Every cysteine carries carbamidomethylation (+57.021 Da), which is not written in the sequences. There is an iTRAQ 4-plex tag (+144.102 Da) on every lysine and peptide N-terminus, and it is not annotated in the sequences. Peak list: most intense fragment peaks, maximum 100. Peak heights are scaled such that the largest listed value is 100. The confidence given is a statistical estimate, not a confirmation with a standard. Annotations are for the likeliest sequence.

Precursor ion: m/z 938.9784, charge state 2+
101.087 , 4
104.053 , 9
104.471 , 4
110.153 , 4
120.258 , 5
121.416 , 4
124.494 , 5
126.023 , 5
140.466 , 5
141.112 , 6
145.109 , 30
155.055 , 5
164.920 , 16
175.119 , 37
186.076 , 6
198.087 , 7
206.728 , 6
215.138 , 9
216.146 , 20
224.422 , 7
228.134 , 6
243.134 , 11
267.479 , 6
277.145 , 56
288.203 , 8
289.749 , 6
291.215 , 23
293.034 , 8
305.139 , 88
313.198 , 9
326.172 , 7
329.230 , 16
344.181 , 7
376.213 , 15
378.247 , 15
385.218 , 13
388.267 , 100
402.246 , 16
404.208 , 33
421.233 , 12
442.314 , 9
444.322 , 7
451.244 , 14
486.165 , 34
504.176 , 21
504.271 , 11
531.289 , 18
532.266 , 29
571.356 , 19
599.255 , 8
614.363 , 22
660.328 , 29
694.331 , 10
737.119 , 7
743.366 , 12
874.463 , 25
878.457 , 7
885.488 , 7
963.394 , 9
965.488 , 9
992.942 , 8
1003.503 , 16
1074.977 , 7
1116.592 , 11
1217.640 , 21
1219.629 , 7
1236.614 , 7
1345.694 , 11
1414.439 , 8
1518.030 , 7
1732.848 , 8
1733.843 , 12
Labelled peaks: 175.119: y1 | 288.203: y2 | 402.246: y3 | 531.289: y4 | 1116.592: y9 | 1345.694: y11 | 305.139: b1 | 404.208: b2 | 532.266: b3 | 660.328: b4 | 874.463: b6 | 1003.503: b7 | 1217.640: b9 | 385.218: y3-17 | 743.366: b5-18 | 277.145: a1 | 376.213: a2 | 504.271: a3 | 215.138: TI internal | 228.134: VQ internal | 243.134: IE internal | 326.172: TIE-18 internal | 344.181: TIE internal | 145.109: cleaved tag
Candidate: CVQQTIETIEENIR
Assignment confidence: 99%
Modified residues: only the fixed ones; Elemental formula: C75[13C]3H133N22[15N]O28S; Backbone bonds with an ion: 12 of 13; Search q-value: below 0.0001; Source protein: Endoplasmic reticulum aminopeptidase 1 (Erap1, Q9EQH2); Protein's organism: Mus musculus; Order not fixed by the main ion series: T8-I9

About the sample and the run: The biological source of the sample is Mus musculus. Sample conditions: material: sperm; itraq mix: Cmtm4 knockout and wild type. Proteolysis: trypsin. The instrument used was Q Exactive.